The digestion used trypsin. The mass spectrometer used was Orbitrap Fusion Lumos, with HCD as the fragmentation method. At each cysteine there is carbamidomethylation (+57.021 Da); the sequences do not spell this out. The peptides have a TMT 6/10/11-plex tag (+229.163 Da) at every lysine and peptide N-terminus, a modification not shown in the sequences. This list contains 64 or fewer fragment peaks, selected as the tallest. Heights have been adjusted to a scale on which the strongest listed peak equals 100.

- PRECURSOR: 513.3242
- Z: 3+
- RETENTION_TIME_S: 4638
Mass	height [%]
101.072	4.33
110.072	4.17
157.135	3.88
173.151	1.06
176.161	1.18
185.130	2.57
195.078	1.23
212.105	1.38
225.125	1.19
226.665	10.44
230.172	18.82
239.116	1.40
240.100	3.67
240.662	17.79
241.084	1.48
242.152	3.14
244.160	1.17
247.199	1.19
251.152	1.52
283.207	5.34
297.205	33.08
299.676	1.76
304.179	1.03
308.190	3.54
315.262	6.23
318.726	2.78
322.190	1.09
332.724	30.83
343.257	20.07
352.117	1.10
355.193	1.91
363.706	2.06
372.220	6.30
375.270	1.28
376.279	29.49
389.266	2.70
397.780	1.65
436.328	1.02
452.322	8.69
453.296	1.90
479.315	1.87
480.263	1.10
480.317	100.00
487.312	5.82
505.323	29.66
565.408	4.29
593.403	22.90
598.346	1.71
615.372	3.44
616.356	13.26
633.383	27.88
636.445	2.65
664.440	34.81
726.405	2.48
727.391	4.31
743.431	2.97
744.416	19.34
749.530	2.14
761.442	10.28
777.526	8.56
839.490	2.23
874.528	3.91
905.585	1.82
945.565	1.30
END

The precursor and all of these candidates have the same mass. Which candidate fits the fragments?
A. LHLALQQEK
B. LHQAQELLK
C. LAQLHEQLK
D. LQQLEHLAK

Answer A: LHLALQQEK.

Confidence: 99%
What each peak is: 376.279 y1 | 505.323 y2 | 633.383 y3 | 761.442 y4 | 874.528 y5 | 945.565 y6 | 343.257 b1 | 480.317 b2 | 240.662 b2++ | 593.403 b3 | 297.205 b3++ | 664.440 b4 | 332.724 b4++ | 777.526 b5 | 389.266 b5++ | 905.585 b6 | 453.296 b6++ | 487.312 y2-H2O | 244.160 y2-H2O++ | 615.372 y3-H2O | 616.356 y3-NH3 | 308.190 y3-H2O++ | 743.431 y4-H2O | 744.416 y4-NH3 | 372.220 y4-H2O++ | 315.262 a1 | 452.322 a2 | 565.408 a3 | 636.445 a4 | 749.530 a5 | 157.135 int(LA-CO) | 185.130 int(LA) | 242.152 int(LQ) | 251.152 int(HL) | 322.190 int(HLA) | 101.072 Q immonium | 110.072 H immonium | 230.172 whole tag